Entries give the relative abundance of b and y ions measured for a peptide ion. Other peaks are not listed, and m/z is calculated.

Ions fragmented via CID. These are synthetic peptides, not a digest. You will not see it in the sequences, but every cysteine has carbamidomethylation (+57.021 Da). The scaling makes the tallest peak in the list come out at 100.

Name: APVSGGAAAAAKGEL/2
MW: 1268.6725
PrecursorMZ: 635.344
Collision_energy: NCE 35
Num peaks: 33
261.145 1 y2
268.166 9 b3
318.166 2 y3
330.190 1 y7(2+)
355.198 7 b4
401.227 1 y9(2+)
412.219 5 b5
446.261 25 y4
458.248 1 y11(2+)
469.241 8 b6
476.764 3 b12(2+)
505.275 4 b13(2+)
517.298 25 y5
540.278 22 b7
551.299 6 y13(2+)
569.796 100 b14(2+)
588.335 32 y6
599.825 30 y14(2+)
611.315 28 b8
659.372 34 y7
682.352 27 b9
730.409 35 y8
753.389 24 b10
801.446 11 y9
824.426 26 b11
858.468 22 y10
915.489 32 y11
952.521 15 b12
1002.521 66 y12
1009.543 6 b13
1101.590 14 y13
1138.585 5 b14
1198.643 1 y14

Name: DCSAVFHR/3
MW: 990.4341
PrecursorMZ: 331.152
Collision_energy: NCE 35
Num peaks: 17
156.593 1 y2(2+)
175.119 8 y1
230.127 8 y3(2+)
276.065 22 b2
279.661 12 y4(2+)
312.178 13 y2
315.180 22 y5(2+)
358.696 100 y6(2+)
363.097 1 b3
409.169 4 b7(2+)
434.134 4 b4
438.711 8 y7(2+)
459.246 16 y3
533.202 3 b5
558.315 6 y4
629.352 1 y5
680.271 1 b6

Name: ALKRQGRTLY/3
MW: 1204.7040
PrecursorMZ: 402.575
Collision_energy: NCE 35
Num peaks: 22
157.115 9 b3(2+)
182.081 5 y1
185.128 3 b2
295.165 1 y2
299.195 1 b5(2+)
313.223 1 b3
327.706 1 b6(2+)
369.201 1 y6(2+)
396.213 1 y3
405.756 1 b7(2+)
456.280 2 b8(2+)
469.325 1 b4
511.299 100 y8(2+)
512.822 22 b9(2+)
552.314 1 y4
567.841 20 y9(2+)
597.383 1 b5
609.336 1 y5
654.405 1 b6
737.394 1 y6
810.506 1 b7
893.495 1 y7

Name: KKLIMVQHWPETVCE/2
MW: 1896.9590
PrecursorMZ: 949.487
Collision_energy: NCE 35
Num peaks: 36
308.091 10 y2
370.281 2 b3
407.159 4 y3
421.270 1 b7(2+)
483.365 10 b4
508.207 2 y4
529.224 5 y8(2+)
582.839 1 b9(2+)
593.253 1 y9(2+)
614.406 10 b5
631.366 3 b10(2+)
695.887 7 b11(2+)
708.308 6 y11(2+)
713.474 21 b6
734.303 63 y6
746.411 16 b12(2+)
795.945 74 b13(2+)
821.392 8 y13(2+)
841.533 14 b7
875.960 100 b14(2+)
885.439 44 y14(2+)
920.382 36 y7
978.592 23 b8
1057.441 16 y8
1164.671 83 b9
1185.499 7 y9
1261.724 5 b10
1284.568 14 y10
1390.766 16 b11
1415.608 18 y11
1491.814 7 b12
1528.692 7 y12
1590.882 15 b13
1641.776 9 y13
1750.913 1 b14
1769.871 1 y14

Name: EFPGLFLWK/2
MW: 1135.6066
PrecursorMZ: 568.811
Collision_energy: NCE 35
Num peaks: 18
277.118 6 b2
297.176 1 y4(2+)
333.192 4 y2
374.171 3 b3
382.229 1 y6(2+)
430.755 100 y7(2+)
431.193 100 b4
446.276 10 y3
504.289 2 y8(2+)
544.277 2 b5
593.345 27 y4
691.345 1 b6
706.429 1 y5
763.450 10 y6
804.429 1 b7
860.503 26 y7
990.508 2 b8
1007.571 1 y8

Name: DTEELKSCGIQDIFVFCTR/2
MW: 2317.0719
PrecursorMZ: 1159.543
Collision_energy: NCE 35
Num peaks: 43
346.124 1 b3
436.197 14 y3
475.167 11 b4
510.719 1 b9(2+)
567.261 2 b10(2+)
583.266 44 y4
588.251 19 b5
593.290 1 y9(2+)
631.290 1 b11(2+)
678.342 1 y11(2+)
682.334 29 y5
688.804 2 b12(2+)
716.346 5 b6
745.346 2 b13(2+)
758.358 2 y12(2+)
803.378 13 b7
829.403 65 y6
865.921 32 y14(2+)
868.414 2 b15(2+)
922.463 36 y15(2+)
942.487 72 y7
963.409 8 b8
986.985 16 y16(2+)
1020.430 4 b9
1051.506 8 y17(2+)
1057.514 34 y8
1072.487 1 b18(2+)
1102.030 77 y18(2+)
1133.514 12 b10
1185.572 43 y9
1261.573 10 b11
1298.656 10 y10
1355.678 40 y11
1376.600 33 b12
1489.684 14 b13
1515.708 32 y12
1602.740 100 y13
1636.752 8 b14
1730.835 16 y14
1735.821 15 b15
1843.919 2 y15
1882.889 5 b16
1972.962 1 y16